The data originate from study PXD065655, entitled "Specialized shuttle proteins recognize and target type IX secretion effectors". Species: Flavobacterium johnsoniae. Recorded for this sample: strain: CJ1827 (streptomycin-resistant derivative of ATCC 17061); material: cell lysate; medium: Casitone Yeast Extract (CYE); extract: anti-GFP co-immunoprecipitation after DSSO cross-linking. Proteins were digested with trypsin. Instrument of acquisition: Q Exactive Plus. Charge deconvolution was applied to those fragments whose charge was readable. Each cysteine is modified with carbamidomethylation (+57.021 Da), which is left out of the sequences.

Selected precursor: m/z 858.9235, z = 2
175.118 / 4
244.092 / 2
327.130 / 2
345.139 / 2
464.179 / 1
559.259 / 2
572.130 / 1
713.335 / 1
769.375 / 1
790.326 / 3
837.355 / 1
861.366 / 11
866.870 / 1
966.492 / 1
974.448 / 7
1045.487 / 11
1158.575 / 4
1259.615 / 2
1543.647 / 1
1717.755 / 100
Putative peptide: LTNETLALAQNDEER (prob. 0.99)
Modifications: none | Molecular formula: C70H117N21O29 | Monoisotopic mass: 1715.8326 Da | Error: -0.1 ppm | Matched intensity: 28% | Backbone bonds with an ion: 7 of 14 | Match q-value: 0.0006 | Species: Flavobacterium johnsoniae
Labelled peaks: 175.118 = y1, 790.326 = y6, 861.366 = y7, 974.448 = y8, 1045.487 = y9, 1158.575 = y10, 1259.615 = y11, 327.130 = int. TNE-H2O, 345.139 = int. TNE